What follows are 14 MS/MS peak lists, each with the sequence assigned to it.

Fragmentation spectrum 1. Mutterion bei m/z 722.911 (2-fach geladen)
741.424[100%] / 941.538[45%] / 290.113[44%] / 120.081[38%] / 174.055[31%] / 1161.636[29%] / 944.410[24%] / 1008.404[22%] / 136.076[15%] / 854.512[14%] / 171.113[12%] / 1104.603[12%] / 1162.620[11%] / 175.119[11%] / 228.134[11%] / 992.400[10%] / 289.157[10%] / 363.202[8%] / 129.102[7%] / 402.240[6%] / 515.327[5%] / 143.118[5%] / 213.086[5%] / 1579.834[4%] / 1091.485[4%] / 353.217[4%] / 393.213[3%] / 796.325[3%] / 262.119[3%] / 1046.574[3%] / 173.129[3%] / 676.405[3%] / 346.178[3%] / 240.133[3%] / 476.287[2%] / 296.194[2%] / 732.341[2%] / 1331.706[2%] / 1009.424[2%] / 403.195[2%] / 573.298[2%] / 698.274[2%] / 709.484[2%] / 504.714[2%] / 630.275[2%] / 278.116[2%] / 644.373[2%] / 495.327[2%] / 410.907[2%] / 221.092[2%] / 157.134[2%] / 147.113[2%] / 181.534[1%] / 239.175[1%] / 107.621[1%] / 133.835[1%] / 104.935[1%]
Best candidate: IGLGYSLPELLNR - secure, 99%
Chemical formula: C66H109N17O19; Intensity explained: 51%; Cleavages seen: 12 of 12; Observed mass: 1443.807 Da; Stretches of unproven order: none
Interpreted peaks: 741.424 y6, 941.538 y8, 1161.636 y10, 136.076 imm(Y), 854.512 y7, 171.113 b2, 1104.603 y9, 175.119 y1, 228.134 internal LN, 289.157 y2, 402.240 y3, 515.327 y4, 143.118 a2, 1331.706 y12, 573.298 b6-H2O, 644.373 y5, 221.092 internal GY

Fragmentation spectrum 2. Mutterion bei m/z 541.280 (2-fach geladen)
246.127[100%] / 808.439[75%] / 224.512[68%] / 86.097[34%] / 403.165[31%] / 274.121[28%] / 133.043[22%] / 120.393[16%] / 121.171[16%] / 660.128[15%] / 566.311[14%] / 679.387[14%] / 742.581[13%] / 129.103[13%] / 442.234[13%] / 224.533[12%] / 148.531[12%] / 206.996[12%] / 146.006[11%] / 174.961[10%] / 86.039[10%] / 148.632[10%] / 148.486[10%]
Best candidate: C(+57.02)LEIFMLR - probable, 90%
Chemical formula: C48H80N12O12S2; Intensity explained: 57%; Cleavages seen: 3 of 7; Observed mass: 1080.545 Da; Stretches of unproven order: C1-L2, F5-R8
Interpreted peaks: 246.127 a2, 808.439 y6, 86.097 imm(L/I), 403.165 b3, 274.121 b2, 133.043 a1, 566.311 y4, 679.387 y5

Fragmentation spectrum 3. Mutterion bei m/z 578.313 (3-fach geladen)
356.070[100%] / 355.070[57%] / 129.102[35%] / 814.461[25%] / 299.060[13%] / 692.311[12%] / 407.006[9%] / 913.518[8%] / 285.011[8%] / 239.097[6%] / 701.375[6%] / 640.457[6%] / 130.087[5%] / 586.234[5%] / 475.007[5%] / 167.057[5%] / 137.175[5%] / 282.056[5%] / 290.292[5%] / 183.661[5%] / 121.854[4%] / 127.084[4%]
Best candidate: INRPGYIVKTDEEAK - probable, 90%
Chemical formula: C76H125N21O25; Intensity explained: 28%; Cleavages seen: 4 of 14; Observed mass: 1731.917 Da; Stretches of unproven order: I1-Y6, T10-K15
Interpreted peaks: 129.102 y1-H2O, 814.461 b7, 692.311 y6, 913.518 b8, 701.375 b6, 130.087 y1-NH3

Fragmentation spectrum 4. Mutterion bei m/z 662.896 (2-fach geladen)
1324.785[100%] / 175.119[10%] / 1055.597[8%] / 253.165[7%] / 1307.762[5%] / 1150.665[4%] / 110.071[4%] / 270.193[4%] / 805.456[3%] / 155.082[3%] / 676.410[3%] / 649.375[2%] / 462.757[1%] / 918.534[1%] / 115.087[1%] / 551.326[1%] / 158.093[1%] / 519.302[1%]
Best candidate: IRHIEFQLLR - secure, 99%
Chemical formula: C61H101N19O14; Intensity explained: 94%; Cleavages seen: 7 of 9; Observed mass: 1323.777 Da; Stretches of unproven order: I1-R2, F6-Q7
Interpreted peaks: 1324.785 parent, 175.119 y1, 1055.597 y8, 253.165 b2-NH3, 1150.665 b9, 110.071 imm(H), 270.193 b2, 805.456 y6, 676.410 y5, 649.375 b5, 462.757 b7^2, 918.534 y7, 158.093 y1-NH3, 519.302 b8^2

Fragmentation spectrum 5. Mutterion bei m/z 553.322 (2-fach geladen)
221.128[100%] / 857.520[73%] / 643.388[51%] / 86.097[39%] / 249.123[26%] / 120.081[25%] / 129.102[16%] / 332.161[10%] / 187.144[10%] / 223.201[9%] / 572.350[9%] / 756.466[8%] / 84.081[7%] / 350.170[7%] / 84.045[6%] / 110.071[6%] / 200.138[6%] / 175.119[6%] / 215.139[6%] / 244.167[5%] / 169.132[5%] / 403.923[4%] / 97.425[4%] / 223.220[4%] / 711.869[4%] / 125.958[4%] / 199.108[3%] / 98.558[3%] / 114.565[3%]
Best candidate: TFTIANVIAR - secure, 99%
Chemical formula: C50H84N14O14; Intensity explained: 80%; Cleavages seen: 5 of 9; Observed mass: 1104.629 Da; Stretches of unproven order: T1-F2, N6-A9
Interpreted peaks: 221.128 a2, 857.520 y8, 643.388 y6, 86.097 imm(L/I), 249.123 b2, 120.081 imm(F), 332.161 b3-H2O, 187.144 internal TI-CO, 572.350 y5, 756.466 y7, 350.170 b3, 175.119 y1, 215.139 internal TI

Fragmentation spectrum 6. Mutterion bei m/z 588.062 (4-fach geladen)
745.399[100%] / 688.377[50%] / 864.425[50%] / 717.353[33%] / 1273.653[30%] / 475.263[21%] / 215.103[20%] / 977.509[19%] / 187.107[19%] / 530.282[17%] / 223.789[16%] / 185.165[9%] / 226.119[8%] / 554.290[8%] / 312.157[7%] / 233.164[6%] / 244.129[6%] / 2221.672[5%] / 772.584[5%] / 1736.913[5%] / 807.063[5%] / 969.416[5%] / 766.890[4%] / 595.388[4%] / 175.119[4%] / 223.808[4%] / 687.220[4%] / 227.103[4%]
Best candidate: KNPDVYFLVDVADKGPPYGVR - probable, 90%
Chemical formula: C109H165N27O31; Intensity explained: 79%; Cleavages seen: 9 of 20; Observed mass: 2348.219 Da; Stretches of unproven order: K1-V5, D10-V11, A12-K14, P16-V20
Interpreted peaks: 745.399 y7, 688.377 y6, 864.425 b7, 717.353 b6, 1273.653 y12, 215.103 internal DV, 977.509 b8, 187.107 internal DV-CO, 530.282 y10^2, 226.119 b2-NH3, 554.290 b5, 312.157 internal PDV, 244.129 internal DK, 175.119 y1

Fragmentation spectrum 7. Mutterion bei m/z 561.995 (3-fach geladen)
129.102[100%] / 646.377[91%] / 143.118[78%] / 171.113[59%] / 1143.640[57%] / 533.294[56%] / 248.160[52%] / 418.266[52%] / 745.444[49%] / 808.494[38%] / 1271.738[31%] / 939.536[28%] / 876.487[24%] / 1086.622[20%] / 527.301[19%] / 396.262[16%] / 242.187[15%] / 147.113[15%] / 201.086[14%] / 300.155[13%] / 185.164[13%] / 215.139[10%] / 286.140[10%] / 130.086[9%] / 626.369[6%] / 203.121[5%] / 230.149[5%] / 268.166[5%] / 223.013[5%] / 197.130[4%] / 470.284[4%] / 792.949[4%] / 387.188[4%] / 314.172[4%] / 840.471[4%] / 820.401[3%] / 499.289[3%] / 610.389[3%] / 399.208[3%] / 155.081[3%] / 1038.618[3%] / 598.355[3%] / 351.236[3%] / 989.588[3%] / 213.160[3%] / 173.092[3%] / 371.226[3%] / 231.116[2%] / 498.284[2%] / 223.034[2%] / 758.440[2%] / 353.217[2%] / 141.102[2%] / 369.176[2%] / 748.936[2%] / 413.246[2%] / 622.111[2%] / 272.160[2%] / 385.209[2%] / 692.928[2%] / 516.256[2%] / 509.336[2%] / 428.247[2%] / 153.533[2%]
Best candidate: VAEIKGPLMVIDGITK - secure, 99%
Chemical formula: C76H134N18O22S; Intensity explained: 92%; Cleavages seen: 13 of 15; Observed mass: 1682.963 Da; Stretches of unproven order: P7-L8, G13-I14
Interpreted peaks: 129.102 y1-H2O, 646.377 y6, 143.118 a2, 171.113 b2, 1143.640 y11, 533.294 y5, 248.160 y2, 418.266 y4, 745.444 y7, 808.494 b8, 1271.738 y12, 939.536 b9, 876.487 y8, 1086.622 y10, 396.262 internal IKGP, 242.187 internal IK, 147.113 y1, 201.086 internal AE, 300.155 b3, 185.164 internal VI-CO, 215.139 internal IT, 286.140 internal IDG, 130.086 y1-NH3, 203.121 internal MV-CO, 230.149 y2-H2O, 268.166 internal GPL, 197.130 internal IT-H2O, 792.949 y15^2, 387.188 internal DGIT, 314.172 internal AEI, 399.208 internal GPLM, 155.081 internal GP, 598.355 b6, 213.160 internal VI, 173.092 internal AE-CO, 371.226 internal EIK, 231.116 internal MV, 353.217 internal EIK-H2O, 272.160 a3, 385.209 internal VIDG, 428.247 internal EIKG

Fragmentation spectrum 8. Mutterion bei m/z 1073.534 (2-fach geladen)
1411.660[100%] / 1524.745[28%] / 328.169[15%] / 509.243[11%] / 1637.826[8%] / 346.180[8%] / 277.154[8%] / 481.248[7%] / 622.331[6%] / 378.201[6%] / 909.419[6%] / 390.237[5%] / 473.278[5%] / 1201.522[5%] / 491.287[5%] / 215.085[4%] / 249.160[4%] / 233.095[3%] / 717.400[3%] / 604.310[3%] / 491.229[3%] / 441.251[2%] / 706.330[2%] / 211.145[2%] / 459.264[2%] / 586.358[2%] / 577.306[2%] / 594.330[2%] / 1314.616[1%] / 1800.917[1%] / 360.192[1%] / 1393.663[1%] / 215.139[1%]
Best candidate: MTLYILPLEYGQNYQSGR - probable, 90%
Chemical formula: C97H148N24O29S; Intensity explained: 95%; Cleavages seen: 8 of 17; Observed mass: 2145.053 Da; Stretches of unproven order: M1-T2, E9-Y10, G11-R18
Interpreted peaks: 1411.660 y12, 1524.745 y13, 328.169 b3-H2O, 509.243 b4, 1637.826 y14, 346.180 b3, 277.154 internal LY, 481.248 a4, 622.331 b5, 378.201 internal TLY, 909.419 y8, 390.237 internal LYI, 1201.522 y10, 491.287 internal TLYI, 215.085 b2-H2O, 249.160 internal LY-CO, 233.095 b2, 717.400 b6-H2O, 604.310 b5-H2O, 491.229 b4-H2O, 706.330 y12^2, 211.145 internal LP, 594.330 a5, 1314.616 y11, 360.192 internal TLY-H2O, 1393.663 y12-H2O, 215.139 internal TL

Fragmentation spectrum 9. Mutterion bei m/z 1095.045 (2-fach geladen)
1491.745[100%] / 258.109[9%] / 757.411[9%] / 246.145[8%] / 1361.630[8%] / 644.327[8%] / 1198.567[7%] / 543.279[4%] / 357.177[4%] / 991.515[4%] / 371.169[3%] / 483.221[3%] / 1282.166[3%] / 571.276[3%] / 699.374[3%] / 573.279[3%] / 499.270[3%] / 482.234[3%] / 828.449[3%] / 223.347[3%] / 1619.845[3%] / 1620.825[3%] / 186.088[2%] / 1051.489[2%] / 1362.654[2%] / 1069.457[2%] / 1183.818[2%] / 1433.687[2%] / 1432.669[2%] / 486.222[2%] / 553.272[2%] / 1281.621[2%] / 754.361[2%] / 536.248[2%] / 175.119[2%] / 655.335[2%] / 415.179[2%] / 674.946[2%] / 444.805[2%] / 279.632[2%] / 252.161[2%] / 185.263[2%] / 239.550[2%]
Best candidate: ITKDDAIAYFKEQYGAEVQ - probable, 90%
Chemical formula: C99H149N23O33; Intensity explained: 30%; Cleavages seen: 7 of 18; Observed mass: 2188.075 Da; Stretches of unproven order: I1-D5, K11-E17, V18-Q19
Interpreted peaks: 258.109 internal GAE, 757.411 b7, 246.145 y2, 1361.630 y11, 644.327 b6, 1198.567 y10, 357.177 y3-H2O, 991.515 b9, 573.279 b5, 828.449 b8, 1051.489 y9, 1432.669 y12, 486.222 y5-NH3, 415.179 internal DDAI

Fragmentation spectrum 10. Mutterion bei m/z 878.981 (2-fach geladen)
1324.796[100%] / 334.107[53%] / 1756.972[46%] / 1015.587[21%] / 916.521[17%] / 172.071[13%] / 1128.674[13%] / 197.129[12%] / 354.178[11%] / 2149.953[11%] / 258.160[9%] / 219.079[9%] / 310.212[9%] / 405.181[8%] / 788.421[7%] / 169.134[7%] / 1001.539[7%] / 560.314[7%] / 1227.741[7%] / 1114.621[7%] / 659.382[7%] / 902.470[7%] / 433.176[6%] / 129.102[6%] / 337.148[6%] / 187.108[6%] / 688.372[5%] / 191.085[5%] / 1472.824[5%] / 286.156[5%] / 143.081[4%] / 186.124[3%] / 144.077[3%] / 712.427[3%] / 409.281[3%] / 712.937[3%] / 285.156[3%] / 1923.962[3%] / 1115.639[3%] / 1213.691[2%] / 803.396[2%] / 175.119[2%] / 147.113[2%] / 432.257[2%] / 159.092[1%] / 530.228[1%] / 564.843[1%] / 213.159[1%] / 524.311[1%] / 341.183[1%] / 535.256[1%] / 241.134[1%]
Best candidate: SMDVPVIVKEVGAGISR - secure, 99%
Chemical formula: C76H133N21O24S; Intensity explained: 73%; Cleavages seen: 12 of 16; Observed mass: 1755.947 Da; Stretches of unproven order: S1-M2, G12-A13, G14-S16
Interpreted peaks: 1324.796 y13, 334.107 b3, 1756.972 parent, 1015.587 y10, 916.521 y9, 1128.674 y11, 197.129 internal VP, 219.079 b2, 310.212 internal PVI, 405.181 a4, 788.421 y8, 169.134 internal VP-CO, 560.314 y6, 1227.741 y12, 659.382 y7, 433.176 b4, 191.085 a2, 712.427 y14^2, 409.281 internal VPVI, 285.156 internal VGAG, 175.119 y1, 432.257 y4, 530.228 b5, 564.843 y11^2, 213.159 internal VI

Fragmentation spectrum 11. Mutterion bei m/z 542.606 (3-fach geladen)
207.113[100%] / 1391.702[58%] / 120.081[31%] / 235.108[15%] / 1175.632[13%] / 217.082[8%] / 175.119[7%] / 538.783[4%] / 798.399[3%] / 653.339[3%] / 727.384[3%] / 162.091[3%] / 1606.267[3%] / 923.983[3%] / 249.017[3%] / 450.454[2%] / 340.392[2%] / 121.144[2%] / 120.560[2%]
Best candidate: SFSEVNFANGRLER - probable, 90%
Chemical formula: C70H108N22O23; Intensity explained: 90%; Cleavages seen: 4 of 13; Observed mass: 1624.796 Da; Stretches of unproven order: S1-F2, S3-E4, N6-E13
Interpreted peaks: 207.113 a2, 1391.702 y12, 120.081 imm(F), 235.108 b2, 1175.632 y10, 217.082 internal SE, 175.119 y1, 538.783 y9^2, 727.384 y6-NH3

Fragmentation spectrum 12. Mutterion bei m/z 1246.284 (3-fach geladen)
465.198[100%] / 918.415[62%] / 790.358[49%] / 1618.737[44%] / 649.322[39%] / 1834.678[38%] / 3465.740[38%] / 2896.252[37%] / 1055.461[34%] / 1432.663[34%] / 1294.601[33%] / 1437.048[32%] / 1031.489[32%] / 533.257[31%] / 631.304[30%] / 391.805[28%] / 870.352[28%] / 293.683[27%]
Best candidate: SVYDIAFLQLPELAKDSVEWQC(+57.02)IIQQEQEEK - probable, 90%
Chemical formula: C167H258N40O55S; Intensity explained: 59%; Cleavages seen: 8 of 30; Observed mass: 3735.830 Da; Stretches of unproven order: S1-D4, I5-A6, F7-E19, Q21-I23, Q26-E27, Q28-K31
Interpreted peaks: 465.198 b4, 918.415 y7, 790.358 y6, 1618.737 y12, 649.322 b6, 1432.663 y11, 1031.489 y8, 533.257 y4, 631.304 b6-H2O

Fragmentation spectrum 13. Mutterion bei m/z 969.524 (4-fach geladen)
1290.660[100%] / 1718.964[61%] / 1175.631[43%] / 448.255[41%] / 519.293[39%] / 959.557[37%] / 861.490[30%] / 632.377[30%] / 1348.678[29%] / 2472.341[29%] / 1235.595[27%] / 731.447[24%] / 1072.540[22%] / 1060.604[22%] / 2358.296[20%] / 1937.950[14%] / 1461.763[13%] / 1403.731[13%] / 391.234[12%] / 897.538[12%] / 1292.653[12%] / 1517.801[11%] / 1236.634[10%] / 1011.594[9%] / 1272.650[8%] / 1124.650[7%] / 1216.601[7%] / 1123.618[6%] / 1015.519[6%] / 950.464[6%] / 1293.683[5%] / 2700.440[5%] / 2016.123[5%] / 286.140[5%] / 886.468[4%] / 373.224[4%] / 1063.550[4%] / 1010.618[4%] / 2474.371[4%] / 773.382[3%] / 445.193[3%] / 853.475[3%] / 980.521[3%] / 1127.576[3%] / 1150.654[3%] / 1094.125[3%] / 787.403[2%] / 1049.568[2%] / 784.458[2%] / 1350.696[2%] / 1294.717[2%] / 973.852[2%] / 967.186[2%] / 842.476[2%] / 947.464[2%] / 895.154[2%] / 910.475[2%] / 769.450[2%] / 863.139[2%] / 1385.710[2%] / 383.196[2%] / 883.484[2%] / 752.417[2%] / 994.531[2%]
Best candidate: GDLPFKDIEGYLIKKPTVTELNIDDTVEVIAGPFK - secure, 99%
Chemical formula: C179H284N40O55; Intensity explained: 69%; Cleavages seen: 21 of 34; Observed mass: 3874.067 Da; Stretches of unproven order: G1-L3, F5-D7, K14-T17, V18-L21, V27-E28, P33-K35
Interpreted peaks: 1290.660 y12, 1175.631 y11, 448.255 y4, 519.293 y5, 959.557 y9, 632.377 y6, 1348.678 b12, 2472.341 b22, 1235.595 b11, 731.447 y7, 1072.540 b10, 1060.604 y10, 2358.296 b21, 1461.763 b13, 1403.731 y13, 391.234 y3, 1272.650 y12-H2O, 1015.519 b9, 2700.440 b24, 286.140 b3, 886.468 b8, 373.224 y3-H2O, 773.382 b7, 445.193 internal IDDT, 980.521 y18^2, 842.476 y8-H2O, 383.196 b4

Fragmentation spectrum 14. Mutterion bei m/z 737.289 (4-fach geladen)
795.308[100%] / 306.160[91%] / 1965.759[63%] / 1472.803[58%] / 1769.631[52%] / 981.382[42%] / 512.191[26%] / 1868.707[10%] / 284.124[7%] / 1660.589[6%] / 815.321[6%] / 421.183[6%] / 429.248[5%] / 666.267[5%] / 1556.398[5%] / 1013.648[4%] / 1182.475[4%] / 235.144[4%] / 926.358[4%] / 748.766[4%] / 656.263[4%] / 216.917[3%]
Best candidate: HVDC(+57.02)PGEWPVGESC(+57.02)GPDHDC(+57.02)SFDMR - probable, 90%
Chemical formula: C121H172N36O43S4; Intensity explained: 82%; Cleavages seen: 10 of 24; Observed mass: 2945.127 Da; Stretches of unproven order: H1-C4, P5-G6, G11-S13, C14-D19, C20-F22, M24-R25
Interpreted peaks: 795.308 b7, 306.160 y2, 1965.759 y17, 1769.631 y15, 981.382 b8, 512.191 b4, 1868.707 y16, 284.124 internal PGE, 815.321 y6, 421.183 y3, 666.267 b6, 926.358 y16-NH3^2, 748.766 y12^2

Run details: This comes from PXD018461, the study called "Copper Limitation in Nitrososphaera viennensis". Derived from Nitrososphaera viennensis EN76. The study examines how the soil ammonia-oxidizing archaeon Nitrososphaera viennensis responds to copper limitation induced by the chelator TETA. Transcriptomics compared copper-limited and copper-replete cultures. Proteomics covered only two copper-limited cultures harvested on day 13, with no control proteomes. The digesting enzyme was trypsin. Spectra were acquired on Q Exactive Plus. Multiply charged fragments may be listed at their singly charged m/z, since the data were charge-deconvoluted.